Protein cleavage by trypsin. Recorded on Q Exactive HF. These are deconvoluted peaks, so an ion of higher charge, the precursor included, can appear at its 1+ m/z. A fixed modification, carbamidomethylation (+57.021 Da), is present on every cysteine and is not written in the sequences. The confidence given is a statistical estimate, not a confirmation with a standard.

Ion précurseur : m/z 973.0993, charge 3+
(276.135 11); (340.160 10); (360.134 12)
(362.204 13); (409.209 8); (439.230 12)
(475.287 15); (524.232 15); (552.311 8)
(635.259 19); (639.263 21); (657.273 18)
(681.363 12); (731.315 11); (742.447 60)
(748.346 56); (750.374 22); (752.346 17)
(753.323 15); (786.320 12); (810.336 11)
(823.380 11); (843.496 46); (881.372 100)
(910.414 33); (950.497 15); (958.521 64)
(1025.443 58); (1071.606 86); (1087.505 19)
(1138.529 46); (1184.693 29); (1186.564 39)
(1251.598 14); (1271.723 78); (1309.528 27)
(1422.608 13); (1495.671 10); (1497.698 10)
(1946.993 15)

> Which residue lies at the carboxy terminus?
That is lysine (K).

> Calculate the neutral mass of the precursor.
Multiplying (m/z − 1.00728) by 3 gives a neutral mass of 2916.276 Da.

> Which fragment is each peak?
881.372 = b9, 1025.443 = y9, 748.346 = y13^2, 1138.529 = y10, 910.414 = y8, 1309.528 = b13, 639.263 = y5, 657.273 = internal-PDSELD, 752.346 = y6, 524.232 = y4, 753.323 = b7, 1251.598 = y11, 1422.608 = b14, 823.380 = y7, 810.336 = b8, 1495.671 = y13, 409.209 = y3

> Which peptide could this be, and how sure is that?
[Acetyl]-ASASEHQGAPDSELDELLDSALDDFDK
Est. probability: 0.99

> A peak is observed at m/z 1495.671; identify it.
m/z 1495.671 is assigned as y13, that is, the last 13 residues (DELLDSALDDFDK), charge 1+.

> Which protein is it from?
Peroxisomal biogenesis factor 19 (pex19, Q561W9), residues 2 to 28.

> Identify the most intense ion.
The signal at m/z 881.372 corresponds to b9, namely the first 9 residues (ASASEHQGA), charge 1+.